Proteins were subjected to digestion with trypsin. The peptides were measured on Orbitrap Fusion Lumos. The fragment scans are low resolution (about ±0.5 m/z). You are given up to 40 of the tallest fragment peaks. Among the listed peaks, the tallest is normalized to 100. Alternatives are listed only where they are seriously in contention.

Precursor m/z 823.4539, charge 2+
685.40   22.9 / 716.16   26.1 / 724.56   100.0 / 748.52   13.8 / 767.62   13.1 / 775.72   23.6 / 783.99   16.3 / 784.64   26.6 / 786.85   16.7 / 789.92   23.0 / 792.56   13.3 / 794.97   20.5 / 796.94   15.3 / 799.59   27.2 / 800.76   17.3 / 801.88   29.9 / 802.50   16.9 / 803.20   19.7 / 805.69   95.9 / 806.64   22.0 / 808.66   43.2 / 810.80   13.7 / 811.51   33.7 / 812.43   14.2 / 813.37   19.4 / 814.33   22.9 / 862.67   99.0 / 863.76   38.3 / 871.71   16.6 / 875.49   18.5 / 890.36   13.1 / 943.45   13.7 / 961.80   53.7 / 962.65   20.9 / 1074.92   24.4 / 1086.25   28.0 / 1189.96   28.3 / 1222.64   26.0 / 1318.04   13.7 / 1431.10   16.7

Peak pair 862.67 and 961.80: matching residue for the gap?
With a residue mass of 99.07, valine (V) matches the gap of 99.13.

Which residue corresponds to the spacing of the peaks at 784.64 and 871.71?
Gap 87.07: serine (S), residue mass 87.03.

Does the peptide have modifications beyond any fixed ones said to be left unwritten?
Nope.

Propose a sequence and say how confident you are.
SQLQDLVSSSLDLLK (very high)

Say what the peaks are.
m/z 716.16: y13 2+
m/z 767.62: b7-NH3
m/z 775.72: y7
m/z 784.64: b7
m/z 862.67: y8
m/z 863.76: y8 13C
m/z 871.71: b8
m/z 961.80: y9
m/z 962.65: y9 13C
m/z 1074.92: y10
m/z 1189.96: y11
m/z 1318.04: y12
m/z 1431.10: y13

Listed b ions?
b7 and b8.